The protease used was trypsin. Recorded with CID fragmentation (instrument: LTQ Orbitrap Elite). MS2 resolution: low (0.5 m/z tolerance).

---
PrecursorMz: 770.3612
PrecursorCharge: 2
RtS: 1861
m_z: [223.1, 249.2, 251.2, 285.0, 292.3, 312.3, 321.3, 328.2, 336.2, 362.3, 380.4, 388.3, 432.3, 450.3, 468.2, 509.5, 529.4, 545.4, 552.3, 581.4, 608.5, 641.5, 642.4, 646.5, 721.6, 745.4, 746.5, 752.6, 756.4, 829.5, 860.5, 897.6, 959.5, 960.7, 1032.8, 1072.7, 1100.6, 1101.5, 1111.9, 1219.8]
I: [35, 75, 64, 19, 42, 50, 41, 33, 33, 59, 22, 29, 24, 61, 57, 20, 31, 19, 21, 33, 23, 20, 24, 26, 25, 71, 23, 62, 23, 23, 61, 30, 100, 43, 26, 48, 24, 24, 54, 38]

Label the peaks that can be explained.
y3 +TSN: 321.3
y4 +M[Oxidation]: 468.2
y5 +L: 581.4
b2 +HL: 251.2
b3 +E: 380.4
b4 +E: 509.5
b5 +H: 646.5
b6 +V: 745.4
b7 +D: 860.5
b8 +V: 959.5
b9 +L: 1072.7
b10 +M[Oxidation]: 1219.8
b3-H2O: 362.3
a2: 223.1
b6 M+1: 746.5
b8 M+1: 960.7

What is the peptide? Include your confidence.
HLEEHVDVLM[Oxidation]TSN
Assignment confidence: 99%

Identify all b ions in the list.
b2, b3, b4, b5, b6, b7, b8, b9 and b10.

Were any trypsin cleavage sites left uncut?
Missed cleavages: none.

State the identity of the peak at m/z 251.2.
That's b2 at m/z 251.2, in other words the first 2 residues (HL), charge 1+.